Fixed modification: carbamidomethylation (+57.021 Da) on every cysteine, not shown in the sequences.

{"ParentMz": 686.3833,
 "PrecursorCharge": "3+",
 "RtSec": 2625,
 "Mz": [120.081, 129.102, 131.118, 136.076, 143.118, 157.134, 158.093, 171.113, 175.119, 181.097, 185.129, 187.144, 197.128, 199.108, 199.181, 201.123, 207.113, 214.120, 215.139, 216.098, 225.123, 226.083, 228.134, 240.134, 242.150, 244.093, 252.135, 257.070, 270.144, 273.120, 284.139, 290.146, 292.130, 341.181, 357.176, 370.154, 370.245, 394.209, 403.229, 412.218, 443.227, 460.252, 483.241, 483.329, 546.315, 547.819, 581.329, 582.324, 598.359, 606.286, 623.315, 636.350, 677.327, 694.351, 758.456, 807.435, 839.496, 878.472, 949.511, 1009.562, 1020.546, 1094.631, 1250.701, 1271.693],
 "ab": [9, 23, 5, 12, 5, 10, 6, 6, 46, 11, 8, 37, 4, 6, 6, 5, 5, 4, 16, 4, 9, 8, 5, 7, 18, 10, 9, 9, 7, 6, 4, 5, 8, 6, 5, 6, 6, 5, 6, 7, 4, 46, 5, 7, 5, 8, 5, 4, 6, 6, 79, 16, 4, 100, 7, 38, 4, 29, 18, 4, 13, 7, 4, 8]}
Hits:
  VLRIIN[Deamidated]EPTAAAIAYGLDR (prob. 55%)
  VLR[Deamidated]IINEPTAAAIAYGLDR (prob. 40%)
These differ only in where the modification sits.
Precursor neutral mass: 2056.128 Da
Assigned peaks under the best match:
ion	m/z
y6	694.35
y5	623.32
y4	460.25
y1	175.12
y7	807.44
y8	878.47
y9	949.51
y10	1020.55
Y immonium	136.08
int. PT-H2O	181.10
int. AI-CO	157.13
int. PTA-H2O	252.14
int. AI	185.13
int. AYG	292.13
int. PTAAA	412.22
int. PTA	270.14
y3	403.23
y2-NH3	273.12
int. PT	199.11
int. GL	171.11
y5-NH3	606.29
int. PTAA	341.18
y1-NH3	158.09
y2	290.15
int. GL-CO	143.12
b11-H2O²⁺	581.33
b12	1250.70
int. AAA	214.12
y6-NH3	677.33
b7	839.50
y4-NH3	443.23

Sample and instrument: Sample source (organism): Homo sapiens. Ions fragmented via HCD.